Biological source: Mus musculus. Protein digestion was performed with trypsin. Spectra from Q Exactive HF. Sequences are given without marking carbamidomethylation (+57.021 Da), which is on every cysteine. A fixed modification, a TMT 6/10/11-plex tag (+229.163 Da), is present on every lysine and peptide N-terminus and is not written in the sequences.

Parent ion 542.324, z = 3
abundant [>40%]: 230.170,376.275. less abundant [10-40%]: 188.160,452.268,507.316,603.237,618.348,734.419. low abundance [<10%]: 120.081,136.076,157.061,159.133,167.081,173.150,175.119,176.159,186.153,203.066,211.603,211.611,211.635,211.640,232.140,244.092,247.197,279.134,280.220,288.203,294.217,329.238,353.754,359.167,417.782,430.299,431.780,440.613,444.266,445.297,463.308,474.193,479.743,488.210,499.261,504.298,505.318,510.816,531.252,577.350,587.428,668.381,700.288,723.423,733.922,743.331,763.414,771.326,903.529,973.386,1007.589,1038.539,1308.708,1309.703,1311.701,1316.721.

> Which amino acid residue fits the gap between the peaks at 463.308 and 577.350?
Measured gap 114.042 versus residue mass 114.043: a match to asparagine (N).

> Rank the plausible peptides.
KFQGENSK [0.99]

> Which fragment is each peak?
120.081 is Imm-F, 230.170 is cleaved tag, 294.217 is b1(2+), 376.275 is y1, 431.780 is b3(2+), 445.297 is y2-H2O, 463.308 is y2, 577.350 is y3, 587.428 is b1, 763.414 is y5, 1038.539 is y7

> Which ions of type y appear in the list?
y1, y2, y3, y5 and y7.

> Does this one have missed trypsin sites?
The number of missed sites is 1: after K1.

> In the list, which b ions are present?
b1 and b3.

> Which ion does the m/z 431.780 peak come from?
At m/z 431.780 the ion is b3(2+), which denotes the first 3 residues (KFQ), charge 2+.